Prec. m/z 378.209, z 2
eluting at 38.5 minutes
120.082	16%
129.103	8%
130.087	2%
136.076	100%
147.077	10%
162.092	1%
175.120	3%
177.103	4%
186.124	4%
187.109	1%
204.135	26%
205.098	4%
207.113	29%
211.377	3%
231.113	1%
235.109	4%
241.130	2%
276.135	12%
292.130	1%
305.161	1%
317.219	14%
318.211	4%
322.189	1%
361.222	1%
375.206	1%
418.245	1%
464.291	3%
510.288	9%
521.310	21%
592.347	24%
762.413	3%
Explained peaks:
204.135: y2 +GK
317.219: y3 +L
464.291: y4 +F
521.310: y5 +G
592.347: y6 +A
235.109: b2 +YA
292.130: b3 +G
129.103: y1-H2O
130.087: y1-NH3
186.124: y2-H2O
187.109: y2-NH3
207.113: a2
177.103: internal GF-CO
205.098: internal GF
276.135: internal AGF
375.206: internal GFLG
120.082: imm. F
136.076: imm. Y
Possible identities:
1. YAGFLGK | very strong, 99%
Calculated mass: 754.4014 Da | Backbone bonds with an ion: 5 of 6 | Order not fixed by the main ion series: G6-K7

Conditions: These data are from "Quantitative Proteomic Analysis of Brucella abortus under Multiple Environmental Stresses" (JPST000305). Taxonomy: Brucella abortus. Experimental condition: strain: 104-M; material: cells. Protease: trypsin. The spectra were recorded on Q Exactive.